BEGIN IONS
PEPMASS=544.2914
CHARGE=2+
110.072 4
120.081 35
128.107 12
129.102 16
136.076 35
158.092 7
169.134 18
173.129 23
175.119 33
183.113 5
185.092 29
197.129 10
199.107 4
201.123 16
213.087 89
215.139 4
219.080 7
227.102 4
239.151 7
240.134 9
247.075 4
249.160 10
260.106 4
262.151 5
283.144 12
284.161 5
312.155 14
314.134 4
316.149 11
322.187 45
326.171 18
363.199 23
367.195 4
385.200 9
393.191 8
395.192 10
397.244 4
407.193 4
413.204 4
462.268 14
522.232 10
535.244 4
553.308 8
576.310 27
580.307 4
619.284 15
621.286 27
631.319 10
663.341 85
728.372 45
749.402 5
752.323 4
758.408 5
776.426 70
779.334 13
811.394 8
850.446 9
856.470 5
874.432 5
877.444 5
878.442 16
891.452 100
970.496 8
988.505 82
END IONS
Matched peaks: y8 = 891.452; internal PD = 213.087; y6 = 663.341; y9 = 988.505; y7 = 776.426; y1 = 175.119; internal PD-CO = 185.092; y5 = 576.310; y3 = 363.199; internal LS-CO = 173.129; internal PDL = 326.171; a2 = 169.134; internal LS = 201.123; b3 = 312.155; y4 = 462.268; internal DLS = 316.149; b2 = 197.129; y9-H2O = 970.496; y1-NH3 = 158.092; y2 = 262.151; internal LS-H2O = 183.113; y8-NH3 = 874.432; a3 = 284.161; internal PDLS = 413.204
Candidate peptides: {"VPDLSNVTSR": "99%"}
Modifications: none | Calculated mass: 1086.5669 Da | Bond coverage: 9 of 9 | Stretches of unproven order: none

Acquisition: The study covers Spodoptera frugiperda and Trichoplusia ni. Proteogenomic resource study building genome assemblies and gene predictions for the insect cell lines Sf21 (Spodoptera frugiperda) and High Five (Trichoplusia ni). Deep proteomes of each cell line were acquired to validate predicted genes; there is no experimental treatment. Conditions of this sample: strain: Sf21; material: cells; extract: tryptic peptides, high pH reversed-phase prefractionated; method: MaxQuant Andromeda peak list, HCD FTMS. Peptides were produced with trypsin as the protease. Fragment m/z values are singly charged equivalents where a charge could be assigned, and as recorded otherwise.